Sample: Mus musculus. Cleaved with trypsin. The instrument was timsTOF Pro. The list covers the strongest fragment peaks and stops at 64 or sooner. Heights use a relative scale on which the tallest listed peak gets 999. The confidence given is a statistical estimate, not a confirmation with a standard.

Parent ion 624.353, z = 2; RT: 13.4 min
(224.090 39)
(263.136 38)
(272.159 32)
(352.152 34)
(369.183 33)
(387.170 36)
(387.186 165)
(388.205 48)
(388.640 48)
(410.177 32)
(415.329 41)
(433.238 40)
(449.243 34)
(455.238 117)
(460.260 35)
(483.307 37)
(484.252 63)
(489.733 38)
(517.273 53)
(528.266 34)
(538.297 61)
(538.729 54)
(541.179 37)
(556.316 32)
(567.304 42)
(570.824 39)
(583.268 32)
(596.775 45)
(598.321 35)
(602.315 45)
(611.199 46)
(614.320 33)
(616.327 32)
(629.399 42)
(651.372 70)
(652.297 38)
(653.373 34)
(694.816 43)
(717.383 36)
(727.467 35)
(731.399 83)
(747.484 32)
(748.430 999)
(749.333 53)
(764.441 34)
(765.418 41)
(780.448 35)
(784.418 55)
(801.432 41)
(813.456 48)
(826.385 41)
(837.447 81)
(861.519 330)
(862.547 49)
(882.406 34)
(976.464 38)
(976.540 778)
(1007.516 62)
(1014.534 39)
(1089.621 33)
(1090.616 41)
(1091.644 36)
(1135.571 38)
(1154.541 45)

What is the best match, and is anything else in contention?
[Carbamidomethyl]-TLDLPIYVTR 85%; other 15%

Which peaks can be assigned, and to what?
m/z 263.136: internal-YV
m/z 272.159: b2
m/z 387.186: b3
m/z 538.297: y4
m/z 651.372: y5
m/z 731.399: y6-NH3
m/z 748.430: y6
m/z 861.519: y7
m/z 976.540: y8
m/z 1089.621: y9
m/z 1090.616: y9 13C

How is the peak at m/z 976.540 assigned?
Assignment for m/z 976.540: y8, i.e. the last 8 residues (DLPIYVTR), charge 1+.

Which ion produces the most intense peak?
Ion: y6. m/z: 748.430. Corresponds to the last 6 residues (PIYVTR), charge 1+.

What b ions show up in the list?
b2 and b3.